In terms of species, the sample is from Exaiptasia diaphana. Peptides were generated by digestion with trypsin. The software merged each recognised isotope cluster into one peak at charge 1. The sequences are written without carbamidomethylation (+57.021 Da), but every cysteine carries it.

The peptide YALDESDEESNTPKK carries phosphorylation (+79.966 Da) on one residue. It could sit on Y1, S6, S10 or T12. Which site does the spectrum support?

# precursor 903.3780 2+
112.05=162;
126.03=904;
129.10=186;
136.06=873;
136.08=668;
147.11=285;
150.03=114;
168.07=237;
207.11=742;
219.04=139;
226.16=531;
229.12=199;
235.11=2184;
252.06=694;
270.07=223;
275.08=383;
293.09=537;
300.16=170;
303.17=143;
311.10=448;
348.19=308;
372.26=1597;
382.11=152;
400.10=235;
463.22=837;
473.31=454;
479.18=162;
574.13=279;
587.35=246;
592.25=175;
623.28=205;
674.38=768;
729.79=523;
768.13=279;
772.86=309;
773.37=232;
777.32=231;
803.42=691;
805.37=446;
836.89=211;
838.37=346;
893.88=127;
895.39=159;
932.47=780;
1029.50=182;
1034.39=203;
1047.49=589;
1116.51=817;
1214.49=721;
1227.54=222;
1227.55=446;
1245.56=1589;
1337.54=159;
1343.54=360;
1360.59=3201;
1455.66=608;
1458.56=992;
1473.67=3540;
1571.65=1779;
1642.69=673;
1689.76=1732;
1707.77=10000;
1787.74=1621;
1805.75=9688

y6+ at 674.38, y7+ at 803.42 and y8+ at 932.47: consistent with S6, not with S10. A fit to b2+ at 235.11, y12+ at 1458.56 and y13+ at 1571.65 is obtained with S6 and not with Y1. y6+ at 674.38, y7+ at 803.42 and y8+ at 932.47 can be explained by S6 but not by T12. The site is S6: YALDES(ph)DEESNTPKK.

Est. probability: 0.99
Assigned peaks: y1+ 147.11 | y3+ 372.26 | y4+ 473.31 | y5+ 587.35 | y6+ 674.38 | y7+ 803.42 | y8+ 932.47 | y9+ 1047.49 | y10+ 1214.49 | y11+ 1343.54 | y12+ 1458.56 | y12++ 729.79 | y13+ 1571.65 | y14+ 1642.69 | b2+ 235.11 | b3+ 348.19 | b4+ 463.22 | y1-H2O+ 129.10 | y10-H3PO4+ 1116.51 | y11-H3PO4+ 1245.56 | y11-H3PO4++ 623.28 | y12-H3PO4+ 1360.59 | y13-H3PO4+ 1473.67 | y13-H2O++ 777.32 | y14-H3PO4++ 772.86 | b9-H3PO4+ 1034.39 | a2+ 207.11 | precursor+ 1805.75 | internal PK 226.16 | internal LD 229.12 | internal ALD 300.16 | immonium Y 136.08